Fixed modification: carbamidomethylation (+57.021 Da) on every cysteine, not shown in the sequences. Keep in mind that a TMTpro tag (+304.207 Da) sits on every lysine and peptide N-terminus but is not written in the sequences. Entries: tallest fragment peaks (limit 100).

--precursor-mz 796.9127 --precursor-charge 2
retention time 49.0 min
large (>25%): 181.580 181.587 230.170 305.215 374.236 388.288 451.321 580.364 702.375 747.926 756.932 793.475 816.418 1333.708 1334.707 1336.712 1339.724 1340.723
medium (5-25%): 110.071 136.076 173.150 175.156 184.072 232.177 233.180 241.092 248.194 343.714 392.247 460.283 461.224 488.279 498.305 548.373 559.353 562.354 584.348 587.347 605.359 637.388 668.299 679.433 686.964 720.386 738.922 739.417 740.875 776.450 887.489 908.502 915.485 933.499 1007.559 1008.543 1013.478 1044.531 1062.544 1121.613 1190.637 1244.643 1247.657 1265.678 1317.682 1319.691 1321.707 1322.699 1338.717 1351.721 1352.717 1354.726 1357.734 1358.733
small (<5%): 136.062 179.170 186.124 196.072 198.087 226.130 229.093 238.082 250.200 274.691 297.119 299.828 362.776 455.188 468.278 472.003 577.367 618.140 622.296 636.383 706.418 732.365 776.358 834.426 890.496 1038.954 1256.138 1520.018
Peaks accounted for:
451.321,y1 +K
580.364,y2 +E
679.433,y3 +V
793.475,y4 +N
908.502,y5 +D
1121.613,y7 +NV
562.354,y2-H2O
776.450,y4-NH3
890.496,y5-H2O
488.279,b2-H3PO4
587.347,b3-H3PO4
668.299,b3-NH3
702.375,b4-H3PO4
816.418,b5-H3PO4
915.485,b6-H3PO4
1044.531,b7-H3PO4
747.926,p-H3PO4 2+
305.215,tag ion
Best hit: S(ph)NVDNVEK
Estimated probability: 0.99
Molecular formula: C52[13C]14H112N13[15N]4O25P; Calculated monoisotopic mass: 1591.8104 Da; Precursor mass error: +0.3 ppm; Bond coverage: 6 of 7; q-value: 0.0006; Organism: Plasmodium falciparum; Observed mass: 1591.811 Da

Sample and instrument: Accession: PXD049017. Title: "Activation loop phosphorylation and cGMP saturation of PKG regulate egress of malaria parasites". Organism: Plasmodium falciparum 3D7. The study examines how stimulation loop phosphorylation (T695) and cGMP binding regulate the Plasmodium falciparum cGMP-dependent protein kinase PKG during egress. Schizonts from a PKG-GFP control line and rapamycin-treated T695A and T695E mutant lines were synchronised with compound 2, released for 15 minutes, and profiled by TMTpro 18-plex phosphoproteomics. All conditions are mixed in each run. Sample conditions: strain: 3D7; material: schizonts; treatment: compound 2 for 2 h then washout for 15 min; extract: phosphopeptides (SMOAC TiO2 and Fe-NTA), high pH reversed-phase fraction; tmt mix: PKG-GFP control, pkg T695A and pkg T695E lines (rapamycin treated), 3 biological x 2 technical replicates; fraction: 4. Digest: trypsin. These are HCD spectra acquired on Orbitrap Eclipse.